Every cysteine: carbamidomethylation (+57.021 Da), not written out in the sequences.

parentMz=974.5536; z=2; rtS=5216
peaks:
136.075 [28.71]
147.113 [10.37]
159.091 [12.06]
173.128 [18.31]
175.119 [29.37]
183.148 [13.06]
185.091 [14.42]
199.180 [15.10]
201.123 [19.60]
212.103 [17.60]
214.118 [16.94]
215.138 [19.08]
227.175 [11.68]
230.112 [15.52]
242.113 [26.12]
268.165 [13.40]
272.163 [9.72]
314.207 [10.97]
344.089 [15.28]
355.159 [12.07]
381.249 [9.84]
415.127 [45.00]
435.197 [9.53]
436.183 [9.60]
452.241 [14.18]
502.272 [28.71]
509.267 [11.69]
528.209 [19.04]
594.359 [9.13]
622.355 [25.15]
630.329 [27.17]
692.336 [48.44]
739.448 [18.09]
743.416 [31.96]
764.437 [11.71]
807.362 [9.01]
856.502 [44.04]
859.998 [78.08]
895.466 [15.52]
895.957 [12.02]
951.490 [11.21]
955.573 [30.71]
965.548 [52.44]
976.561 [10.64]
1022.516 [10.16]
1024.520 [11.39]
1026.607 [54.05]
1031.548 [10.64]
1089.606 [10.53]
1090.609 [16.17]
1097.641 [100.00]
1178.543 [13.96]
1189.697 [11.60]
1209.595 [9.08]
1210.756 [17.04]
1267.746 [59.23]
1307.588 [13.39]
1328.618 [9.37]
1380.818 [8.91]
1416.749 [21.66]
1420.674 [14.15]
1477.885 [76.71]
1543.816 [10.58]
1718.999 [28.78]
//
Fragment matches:
mz,ion
175.119,y1 +R
502.272,y5
630.329,y6 +Q
743.416,y7 +L
856.502,y8 +L
955.573,y9 +V
1026.607,y10 +A
1097.641,y11 +A
1267.746,y13 +GI
1380.818,y14 +L
1477.885,y15 +P
739.448,y15^2
1718.999,y18 +PGS
859.998,y18^2
230.112,b2 +QT
212.103,b2-H2O
965.548,precursor-H2O^2
185.091,SP internal
199.180,LL-CO internal
227.175,LL internal
242.113,PGS internal
268.165,PLG internal
381.249,PLGI internal
Peptide call: QTPGSPLGIAAVLLQGAQAR
Match probability: 0.98
Next best: none
PTMs: none | Molecular formula: C85H146N26O26 | Monoisotopic mass: 1947.0902 Da | Intensity explained: 56% | Bond coverage: 12 of 19 | Observed mass: 1947.093 Da | Stretches of unproven order: Q1-T2, P3-S5, G8-I9, G16-A19

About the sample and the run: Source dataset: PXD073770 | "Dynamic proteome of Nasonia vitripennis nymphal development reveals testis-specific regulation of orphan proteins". Biological source: Nasonia vitripennis. Proteolysis: trypsin. Instrument used: Q Exactive HF.